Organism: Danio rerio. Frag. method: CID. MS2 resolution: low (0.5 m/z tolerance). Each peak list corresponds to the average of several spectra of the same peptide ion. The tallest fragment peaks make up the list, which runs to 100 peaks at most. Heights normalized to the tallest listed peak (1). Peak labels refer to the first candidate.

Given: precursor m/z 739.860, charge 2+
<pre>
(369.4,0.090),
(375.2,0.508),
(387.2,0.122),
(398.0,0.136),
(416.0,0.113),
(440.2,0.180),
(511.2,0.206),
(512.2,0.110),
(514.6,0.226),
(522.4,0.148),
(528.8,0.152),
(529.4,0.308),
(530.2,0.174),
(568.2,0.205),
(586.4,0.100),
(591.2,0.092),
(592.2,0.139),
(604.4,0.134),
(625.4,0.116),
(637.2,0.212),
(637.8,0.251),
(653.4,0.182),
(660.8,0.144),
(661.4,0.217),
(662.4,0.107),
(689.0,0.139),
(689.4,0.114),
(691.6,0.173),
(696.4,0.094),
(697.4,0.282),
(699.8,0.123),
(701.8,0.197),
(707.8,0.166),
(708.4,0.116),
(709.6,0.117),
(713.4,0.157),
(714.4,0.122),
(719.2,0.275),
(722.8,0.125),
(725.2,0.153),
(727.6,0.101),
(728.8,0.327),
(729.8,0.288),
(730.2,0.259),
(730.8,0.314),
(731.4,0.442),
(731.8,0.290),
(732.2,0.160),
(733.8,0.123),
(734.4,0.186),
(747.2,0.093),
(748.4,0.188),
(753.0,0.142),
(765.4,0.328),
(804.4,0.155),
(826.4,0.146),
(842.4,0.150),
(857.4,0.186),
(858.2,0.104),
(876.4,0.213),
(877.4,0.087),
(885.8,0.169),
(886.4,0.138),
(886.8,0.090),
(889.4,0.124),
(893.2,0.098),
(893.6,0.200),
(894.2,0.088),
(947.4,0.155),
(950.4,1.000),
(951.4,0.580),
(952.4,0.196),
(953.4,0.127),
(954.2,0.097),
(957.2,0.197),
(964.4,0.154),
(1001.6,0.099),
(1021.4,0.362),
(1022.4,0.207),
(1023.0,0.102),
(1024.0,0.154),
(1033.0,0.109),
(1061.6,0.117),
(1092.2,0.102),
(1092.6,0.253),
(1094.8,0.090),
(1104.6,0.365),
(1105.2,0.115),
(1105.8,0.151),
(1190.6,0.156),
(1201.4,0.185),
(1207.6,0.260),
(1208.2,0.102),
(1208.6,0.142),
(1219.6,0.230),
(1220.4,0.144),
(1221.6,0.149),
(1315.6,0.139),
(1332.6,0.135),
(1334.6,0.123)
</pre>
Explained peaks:
375.2 → y3
522.4 → y4
637.2 → y5
765.4 → y6
893.6 → y7
950.4 → y8
1021.4 → y9
1092.6 → y10
1207.6 → y11
387.2 → b4
529.4 → b6
586.4 → b7
842.4 → b9
1104.6 → b11
1219.6 → b12
1332.6 → b13
440.2 → b5-H2O
697.4 → b8-NH3
1315.6 → b13-NH3
511.2 → b6-H2O or y9(2+)
696.4 → b8-H2O or y13(2+)
730.8 → precursor-H2O(2+)
951.4 → y8 13C
1022.4 → y9 13C
1220.4 → b12 13C
Ranked matches:
1. SAIDAAGQQDFDLK | 99%
Molecular formula: C63H99N17O24
Calculated monoisotopic mass: 1477.7049 Da
Backbone bonds with an ion: 11 of 13